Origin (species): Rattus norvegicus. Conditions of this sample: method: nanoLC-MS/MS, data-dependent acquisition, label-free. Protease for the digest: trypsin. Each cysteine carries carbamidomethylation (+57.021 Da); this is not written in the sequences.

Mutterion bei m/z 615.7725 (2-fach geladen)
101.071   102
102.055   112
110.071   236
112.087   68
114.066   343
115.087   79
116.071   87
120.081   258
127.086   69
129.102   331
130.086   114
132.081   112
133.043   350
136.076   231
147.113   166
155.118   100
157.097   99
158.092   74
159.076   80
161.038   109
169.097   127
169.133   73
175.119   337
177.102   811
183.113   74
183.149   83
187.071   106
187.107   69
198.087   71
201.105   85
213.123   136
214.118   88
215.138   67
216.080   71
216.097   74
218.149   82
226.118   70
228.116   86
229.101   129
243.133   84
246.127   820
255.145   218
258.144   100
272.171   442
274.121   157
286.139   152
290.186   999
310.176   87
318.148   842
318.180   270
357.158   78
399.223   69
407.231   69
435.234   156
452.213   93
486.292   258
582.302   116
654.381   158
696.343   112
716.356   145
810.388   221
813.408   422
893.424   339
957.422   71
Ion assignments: [(175.119, "y1"), (272.171, "y2"), (435.234, "y3"), (582.302, "y4"), (696.343, "y5"), (810.388, "y6"), (957.422, "y7"), (274.121, "b2"), (158.092, "y1-NH3"), (255.145, "y2-NH3"), (893.424, "y7-CH4SO"), (357.158, "b3-CH4SO"), (133.043, "a1"), (246.127, "a2"), (112.087, "R-NH3 immonium"), (120.081, "F immonium"), (136.076, "Y immonium")]
Best hit: CLM(ox)NNFYPR
Est. probability: 99%
PTMs: oxidation on M3
Elemental formula: C53H79N15O15S2
Monoisotopic mass: 1229.5321 Da
Observed mass: 1229.530 Da